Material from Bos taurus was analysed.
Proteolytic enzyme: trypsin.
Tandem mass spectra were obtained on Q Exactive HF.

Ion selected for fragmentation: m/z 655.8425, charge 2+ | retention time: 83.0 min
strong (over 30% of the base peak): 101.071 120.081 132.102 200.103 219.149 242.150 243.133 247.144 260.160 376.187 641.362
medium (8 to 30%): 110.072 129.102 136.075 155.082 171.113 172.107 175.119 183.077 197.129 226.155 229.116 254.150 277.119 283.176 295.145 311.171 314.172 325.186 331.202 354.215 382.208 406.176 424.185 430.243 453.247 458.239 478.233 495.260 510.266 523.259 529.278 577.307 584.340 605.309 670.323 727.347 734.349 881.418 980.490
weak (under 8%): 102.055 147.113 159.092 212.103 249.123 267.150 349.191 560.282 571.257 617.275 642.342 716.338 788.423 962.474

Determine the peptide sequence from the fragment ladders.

The neutral mass is 1309.670 Da for the 2+ precursor at m/z 655.8425.

Reading the y ions from the C-terminus, with water plus a proton (19.018) as the start:
y1 132.102: +113.084 = L/I
y2 260.160: +128.058 = Q
y3 331.202: +71.042 = A
y(n) 584.340: +253.138 = maybe P + R; order not shown
y(n) 641.362: +57.022 = G
y(n) 788.423: +147.061 = F
Step from the final y ion to the whole peptide (MH+): 522.25 = a gap, not read here

From a start of one proton (1.007), the b ions read from the N-terminal end:
b2 247.144: +246.137 = maybe F + V; order not shown
b3 376.187: +129.043 = E
b4 523.259: +147.072 = F
b5 670.323: +147.064 = F
b6 727.347: +57.024 = G
b8 881.418: +154.071 = maybe G + P; order not shown
b9 980.490: +99.072 = V
From: last b ion; to: whole peptide (MH+ - H2O); difference: 312.18 = a gap, not read here

From these steps alone: (246.137 Da)EFFG(154.071 Da)VAQL. I and L are not distinguished.

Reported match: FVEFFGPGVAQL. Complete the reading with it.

- FV: calculated 246.137, observed 246.137
- PG: calculated 154.074, observed 154.071
Its calculated mass is 1309.671 Da, and the precursor gives 1309.670.

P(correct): 0.99
Peak identities: imm. Q 101.071; imm. E 102.055; imm. F 120.081; y1 132.102; GP internal 155.082; VA internal 171.113; AQ-CO internal 172.107; AQ internal 200.103; GPG internal 212.103; a2 219.149; VE internal 229.116; y2-H2O 242.150; y2-NH3 243.133; b2 247.144; EF-CO internal 249.123; PGV internal 254.150; y2 260.160; FF-CO internal 267.150; EF internal 277.119; FF internal 295.145; GPGV internal 311.171; y3-NH3 314.172; PGVA internal 325.186; y3 331.202; b3 376.187; EFF-H2O internal 406.176; EFF internal 424.185; PGVAQ internal 453.247; a4 495.260; b4 523.259; y6 584.340; y7 641.362; b5 670.323; b6 727.347; y8 788.423; b8 881.418; b9-H2O 962.474; b9 980.490